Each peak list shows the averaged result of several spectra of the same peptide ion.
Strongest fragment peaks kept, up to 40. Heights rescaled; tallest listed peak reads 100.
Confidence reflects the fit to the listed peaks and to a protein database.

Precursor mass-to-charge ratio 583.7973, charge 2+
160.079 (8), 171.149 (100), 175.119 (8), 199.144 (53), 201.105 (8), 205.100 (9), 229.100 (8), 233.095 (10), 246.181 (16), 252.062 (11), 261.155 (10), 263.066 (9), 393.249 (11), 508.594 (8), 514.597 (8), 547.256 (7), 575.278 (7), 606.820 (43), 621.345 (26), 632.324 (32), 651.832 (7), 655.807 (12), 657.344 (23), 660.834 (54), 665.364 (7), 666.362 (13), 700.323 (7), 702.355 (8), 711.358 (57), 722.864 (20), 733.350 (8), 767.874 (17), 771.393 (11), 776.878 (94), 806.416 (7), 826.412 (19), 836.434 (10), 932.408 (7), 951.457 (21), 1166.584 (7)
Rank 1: SKDNTPMFVK
P(correct): 90%
Alternative assignments: none in contention
Modifications: none
Elemental formula: C51H83N13O16S
Monoisotopic mass: 1165.5801 Da
Intensity explained: 12%
Backbone bonds with an ion: 5 of 9
Protein: Glyceraldehyde-3-phosphate dehydrogenase A (gapA, P0A9B2)
Protein's organism: Escherichia coli
Order not fixed by the main ion series: S1-K2, N4-T5, P6-M7, V9-K10
Assignments: 621.345 y5, 951.457 y8, 246.181 y2, 393.249 y3, 836.434 y7, 575.278 prec-17^2+, 1166.584 prec

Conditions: Sample: Escherichia coli. Precursor fragmentation: HCD.